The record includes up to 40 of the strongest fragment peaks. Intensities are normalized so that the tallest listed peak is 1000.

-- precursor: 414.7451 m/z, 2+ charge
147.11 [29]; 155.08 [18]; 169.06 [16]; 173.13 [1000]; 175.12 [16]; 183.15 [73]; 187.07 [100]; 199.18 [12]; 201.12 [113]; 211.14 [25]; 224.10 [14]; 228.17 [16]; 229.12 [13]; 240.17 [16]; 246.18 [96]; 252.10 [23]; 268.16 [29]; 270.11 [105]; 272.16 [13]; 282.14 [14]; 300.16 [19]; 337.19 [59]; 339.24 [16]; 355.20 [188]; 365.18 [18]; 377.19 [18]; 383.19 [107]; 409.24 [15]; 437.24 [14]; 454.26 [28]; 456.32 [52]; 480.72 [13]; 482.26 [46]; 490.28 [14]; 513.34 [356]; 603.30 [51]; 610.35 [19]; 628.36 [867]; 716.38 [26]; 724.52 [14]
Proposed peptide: SLDGPIVK
Probability: 99%
Also possible: none in contention
Mods: none | Mass error: +0.5 ppm | Explained intensity: 79% | Bonds covered: 5 of 7 | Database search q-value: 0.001 | Protein: Serine/threonine-protein kinase/endoribonuclease IRE1 (ERN1, O75460) | Residues: 853-860 | Species: Homo sapiens | Precursor neutral mass: 827.476 Da | Cleavage: one end was not made by the enzyme | Order not shown by the fragments: S1-L2, P5-I6
Assigned peaks:
147.11  y1
155.08  internal GP
173.13  a2
183.15  internal PI-CO
201.12  b2
211.14  internal PI
228.17  y2-H2O
229.12  internal LD
246.18  y2
268.16  internal GPI
270.11  internal DGP
383.19  internal LDGP
456.32  y4
513.34  y5
610.35  y6-H2O
628.36  y6

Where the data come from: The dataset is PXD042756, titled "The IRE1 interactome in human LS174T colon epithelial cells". This one is from Homo sapiens. Experimental condition: strain: LS174T; material: colon epithelial cell line. Enzymatic digestion was performed using trypsin. The instrument used was Q Exactive. The peak lists were processed by MaxQuant, which moves fragments of known charge to their 1+ m/z.